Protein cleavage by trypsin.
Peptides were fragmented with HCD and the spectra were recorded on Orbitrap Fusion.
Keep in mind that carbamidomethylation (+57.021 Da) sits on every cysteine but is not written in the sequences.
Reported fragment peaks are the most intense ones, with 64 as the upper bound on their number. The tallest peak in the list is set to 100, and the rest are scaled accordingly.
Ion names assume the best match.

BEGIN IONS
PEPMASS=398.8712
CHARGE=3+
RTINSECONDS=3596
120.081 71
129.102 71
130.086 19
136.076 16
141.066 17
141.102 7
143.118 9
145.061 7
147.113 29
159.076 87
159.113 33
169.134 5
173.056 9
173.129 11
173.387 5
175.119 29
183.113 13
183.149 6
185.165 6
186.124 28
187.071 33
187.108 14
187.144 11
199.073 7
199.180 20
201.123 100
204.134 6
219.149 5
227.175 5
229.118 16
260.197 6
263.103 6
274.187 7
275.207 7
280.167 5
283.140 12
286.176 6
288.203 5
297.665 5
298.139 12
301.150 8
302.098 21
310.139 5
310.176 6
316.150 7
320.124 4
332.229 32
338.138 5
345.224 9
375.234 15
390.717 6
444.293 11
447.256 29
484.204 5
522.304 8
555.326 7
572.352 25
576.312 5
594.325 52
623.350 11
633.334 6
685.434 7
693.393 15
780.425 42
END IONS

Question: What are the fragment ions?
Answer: {"147.113": "y1 +K", "275.207": "y2 +K", "332.229": "y3 +G", "447.256": "y4 +D", "594.325": "y5 +F", "297.665": "y5(2+)", "693.393": "y6 +V", "780.425": "y7 +S", "390.717": "y7(2+)", "187.071": "b2 +DA", "302.098": "b3 +D", "129.102": "y1-H2O", "130.086": "y1-NH3", "576.312": "y5-H2O", "484.204": "b5-H2O", "159.076": "a2", "145.061": "int(DG-CO)", "159.113": "int(SV-CO)", "173.056": "int(DG)", "173.129": "int(LS-CO)", "183.113": "int(LS-H2O)", "186.124": "int(GK)", "187.108": "int(SV)", "201.123": "int(LS)", "229.118": "int(DL)", "263.103": "int(FD)", "298.139": "int(DLS-H2O)", "301.150": "int(DGK)", "316.150": "int(DLS)", "320.124": "int(FDG)", "120.081": "imm(F)"}

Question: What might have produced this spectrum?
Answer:
  DADLSVFDGKK (99%)

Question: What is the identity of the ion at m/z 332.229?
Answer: The annotation at m/z 332.229 is y3, which stands for the last 3 residues (GKK), charge 1+.

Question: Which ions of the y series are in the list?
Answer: y1, y2, y3, y4, y5, y6 and y7.

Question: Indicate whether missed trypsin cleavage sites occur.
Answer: The count is 1, after K10.

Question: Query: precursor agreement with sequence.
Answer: Against the calculated m/z of 398.8715, the error is -0.9 ppm.